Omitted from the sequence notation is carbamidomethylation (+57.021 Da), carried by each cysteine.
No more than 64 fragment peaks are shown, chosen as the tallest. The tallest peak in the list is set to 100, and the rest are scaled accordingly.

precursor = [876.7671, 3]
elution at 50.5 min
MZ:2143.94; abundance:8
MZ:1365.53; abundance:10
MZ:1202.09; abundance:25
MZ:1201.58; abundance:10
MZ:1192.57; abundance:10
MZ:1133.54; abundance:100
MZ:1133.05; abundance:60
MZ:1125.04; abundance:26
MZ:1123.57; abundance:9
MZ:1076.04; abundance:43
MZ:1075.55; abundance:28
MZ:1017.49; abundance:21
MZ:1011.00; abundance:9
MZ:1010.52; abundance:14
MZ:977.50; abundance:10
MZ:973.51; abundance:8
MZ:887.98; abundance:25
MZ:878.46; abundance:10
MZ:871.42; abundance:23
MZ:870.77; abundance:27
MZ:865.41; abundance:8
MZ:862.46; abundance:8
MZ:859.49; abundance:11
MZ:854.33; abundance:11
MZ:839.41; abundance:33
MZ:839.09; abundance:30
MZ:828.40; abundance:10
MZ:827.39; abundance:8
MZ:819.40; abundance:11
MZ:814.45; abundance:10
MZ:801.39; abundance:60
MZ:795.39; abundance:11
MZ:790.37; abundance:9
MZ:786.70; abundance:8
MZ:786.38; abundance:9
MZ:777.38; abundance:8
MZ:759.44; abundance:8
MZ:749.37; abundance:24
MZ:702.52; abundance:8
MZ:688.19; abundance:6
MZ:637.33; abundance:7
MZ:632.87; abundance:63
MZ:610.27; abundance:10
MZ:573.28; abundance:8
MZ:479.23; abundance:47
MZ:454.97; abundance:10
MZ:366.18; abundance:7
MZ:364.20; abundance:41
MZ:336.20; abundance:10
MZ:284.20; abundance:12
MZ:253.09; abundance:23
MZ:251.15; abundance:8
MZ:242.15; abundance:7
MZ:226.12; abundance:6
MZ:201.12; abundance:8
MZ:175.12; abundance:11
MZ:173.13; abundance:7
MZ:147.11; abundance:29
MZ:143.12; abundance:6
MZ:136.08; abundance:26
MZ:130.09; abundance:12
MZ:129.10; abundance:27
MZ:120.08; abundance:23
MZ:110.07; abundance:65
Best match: [Acetyl]-ALHDMEDFTFDGTKRLSVNYVK (0.90)
Modified residues: acetylation on the N-terminus
Elemental formula: C117H178N30O37S
Calculated mass: 2627.2690 Da
Intensity explained: 60%
Bonds covered: 9 of 21
Source protein: Sulfotransferase 1C4 (SULT1C4, O75897)
Location: 2-23
Peaks accounted for: 110.07 -> imm(H); 632.87 -> y11++; 801.39 -> y20+++; 1133.05 -> y19++; 479.23 -> b4; 1076.04 -> y18++ M+1; 364.20 -> b3; 839.09 -> y21+++; 147.11 -> y1; 1075.55 -> y18++; 129.10 -> y1-H2O; 870.77 -> precursor-H2O+++; 136.08 -> imm(Y); 887.98 -> y15++; 1202.09 -> y20++ M+1; 120.08 -> imm(F); 253.09 -> int(HD); 130.09 -> y1-NH3; 854.33 -> b7; 1201.58 -> y20++; 1192.57 -> y20-H2O++; 610.27 -> b5; 336.20 -> a3; 814.45 -> y14++; 201.12 -> int(LS); 251.15 -> int(LH); 173.13 -> int(LS-CO); 366.18 -> int(LHD)

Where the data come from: Sample source (organism): Homo sapiens. Digestion of the proteins employed trypsin. These are HCD spectra.